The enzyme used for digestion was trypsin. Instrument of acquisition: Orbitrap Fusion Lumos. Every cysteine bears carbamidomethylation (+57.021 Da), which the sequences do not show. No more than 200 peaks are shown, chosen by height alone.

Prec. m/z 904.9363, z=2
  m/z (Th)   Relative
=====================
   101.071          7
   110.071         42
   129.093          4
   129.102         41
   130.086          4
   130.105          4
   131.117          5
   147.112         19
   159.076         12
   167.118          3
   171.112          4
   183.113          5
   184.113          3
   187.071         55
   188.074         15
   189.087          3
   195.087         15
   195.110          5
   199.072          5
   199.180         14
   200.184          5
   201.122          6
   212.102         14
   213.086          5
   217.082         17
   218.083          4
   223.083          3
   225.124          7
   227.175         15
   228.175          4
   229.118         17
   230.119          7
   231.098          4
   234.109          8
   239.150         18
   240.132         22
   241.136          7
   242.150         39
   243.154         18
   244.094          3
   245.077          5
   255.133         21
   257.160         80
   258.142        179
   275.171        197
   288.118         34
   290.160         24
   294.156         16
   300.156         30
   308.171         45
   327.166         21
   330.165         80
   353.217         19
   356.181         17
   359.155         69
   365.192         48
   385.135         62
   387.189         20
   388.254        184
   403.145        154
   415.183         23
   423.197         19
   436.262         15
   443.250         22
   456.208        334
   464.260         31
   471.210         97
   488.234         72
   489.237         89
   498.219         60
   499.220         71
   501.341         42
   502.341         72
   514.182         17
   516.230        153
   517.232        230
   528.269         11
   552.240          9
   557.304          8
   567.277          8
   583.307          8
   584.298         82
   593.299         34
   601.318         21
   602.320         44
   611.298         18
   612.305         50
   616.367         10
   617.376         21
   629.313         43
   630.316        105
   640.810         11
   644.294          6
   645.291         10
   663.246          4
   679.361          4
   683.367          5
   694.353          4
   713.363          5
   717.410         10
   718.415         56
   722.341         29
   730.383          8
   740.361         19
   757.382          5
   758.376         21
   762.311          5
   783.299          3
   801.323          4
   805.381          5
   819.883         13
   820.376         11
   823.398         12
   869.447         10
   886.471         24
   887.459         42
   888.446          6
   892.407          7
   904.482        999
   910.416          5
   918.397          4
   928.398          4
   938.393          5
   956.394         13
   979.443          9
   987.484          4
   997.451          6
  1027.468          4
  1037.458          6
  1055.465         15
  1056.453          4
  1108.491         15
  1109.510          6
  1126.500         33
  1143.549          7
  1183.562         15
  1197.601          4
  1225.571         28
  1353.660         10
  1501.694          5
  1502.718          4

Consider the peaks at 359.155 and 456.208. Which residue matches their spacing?
Delta = 97.053; match: proline (P) (residue mass 97.053).

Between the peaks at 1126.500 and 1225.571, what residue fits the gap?
Peak-to-peak difference 99.071; matches valine (V), residue mass 99.068.

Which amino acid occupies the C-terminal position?
Glutamate [E].

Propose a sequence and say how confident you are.
AVHGVEETSSEVKPPNE (prob. 0.99)

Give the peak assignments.
456.208 -> y4; 584.298 -> y5; 359.155 -> y3; 365.192 -> b4; 308.171 -> b3; 110.071 -> imm(H); 593.299 -> b6; 1126.500 -> b11; 464.260 -> b5; 722.341 -> b7; 1225.571 -> b12; 290.160 -> b3-H2O; 415.183 -> int GVEE; 423.197 -> int HGVE; 294.156 -> int VHG; 436.262 -> a5; 1108.491 -> b11-H2O; 819.883 -> y15^2; 823.398 -> b8; 1353.660 -> b13; 979.443 -> b10-H2O; 567.277 -> y5-NH3; 892.407 -> b9-H2O; 997.451 -> b10; 1501.694 -> y14; 805.381 -> b8-H2O; 245.077 -> y2-NH3; 910.416 -> b9; 683.367 -> y6; 171.112 -> b2; 694.353 -> a7; 244.094 -> y2-H2O

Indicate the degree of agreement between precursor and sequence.
By calculation the m/z is 904.9367, which means an error of -0.4 ppm.